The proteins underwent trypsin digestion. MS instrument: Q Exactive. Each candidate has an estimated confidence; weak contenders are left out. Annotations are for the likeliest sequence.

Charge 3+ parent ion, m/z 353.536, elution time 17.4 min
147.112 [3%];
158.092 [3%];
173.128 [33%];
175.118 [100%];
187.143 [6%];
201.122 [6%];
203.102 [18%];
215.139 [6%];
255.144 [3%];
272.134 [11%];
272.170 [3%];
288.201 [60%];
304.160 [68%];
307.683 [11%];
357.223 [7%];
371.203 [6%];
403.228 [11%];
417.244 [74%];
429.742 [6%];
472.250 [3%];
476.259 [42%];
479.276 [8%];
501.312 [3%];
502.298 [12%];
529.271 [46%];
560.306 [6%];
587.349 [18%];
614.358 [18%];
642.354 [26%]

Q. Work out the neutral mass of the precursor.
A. That works out to 1057.586 Da: (m/z − 1.00728) × 3.

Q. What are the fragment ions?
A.
175.118  y(1)
417.244  y(3)
304.160  y(2)
529.271  b(5)
173.128  a(2)
642.354  b(6)
614.358  a(6)
587.349  y(5)
272.134  internal RD
479.276  y(8)^2+
357.223  b(3)
371.203  internal VRD
429.742  y(7)^2+
201.122  b(2)
158.092  y(1)-NH3
472.250  b(4)

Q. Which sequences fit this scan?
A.
1. TVRDGLIER (secure, 99%)

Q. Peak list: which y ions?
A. y1, y2, y3, y5, y7 and y8.

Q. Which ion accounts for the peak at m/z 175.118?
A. m/z 175.118 is y(1): the last residue (R), charge 1+.

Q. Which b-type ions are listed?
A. b2, b3, b4, b5 and b6.

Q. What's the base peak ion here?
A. m/z 175.118 is assigned as y(1), that is, the last residue (R), charge 1+.